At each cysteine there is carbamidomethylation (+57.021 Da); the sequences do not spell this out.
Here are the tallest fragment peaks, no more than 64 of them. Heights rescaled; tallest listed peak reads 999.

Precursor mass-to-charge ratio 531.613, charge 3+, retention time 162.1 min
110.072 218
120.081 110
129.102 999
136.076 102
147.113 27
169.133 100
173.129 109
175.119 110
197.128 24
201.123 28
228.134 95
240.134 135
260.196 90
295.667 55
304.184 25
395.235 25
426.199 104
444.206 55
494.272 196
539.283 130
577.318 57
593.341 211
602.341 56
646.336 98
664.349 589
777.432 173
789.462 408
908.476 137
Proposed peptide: ESINIQMISTSEIK
Match confidence: 99%
Formula: C67H117N17O25S; Calculated monoisotopic mass: 1591.8127 Da; Explained intensity: 55%; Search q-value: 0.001; Neutral mass: 1591.817 Da; Order taken from the database: E1-N4, I5-Q6, T10-E12
Peak assignments: y1 (147.113) | y2 (260.196) | y5 (577.318) | y6 (664.349) | y7 (777.432) | y8 (908.476) | b4 (444.206) | y1-H2O (129.102) | y6-H2O (646.336) | b4-H2O (426.199) | b5-H2O (539.283)

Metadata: Organism of origin: Pseudomonas putida KT2440. Peptides were generated by digestion with trypsin. Mass spectrometer used: LTQ Orbitrap XL.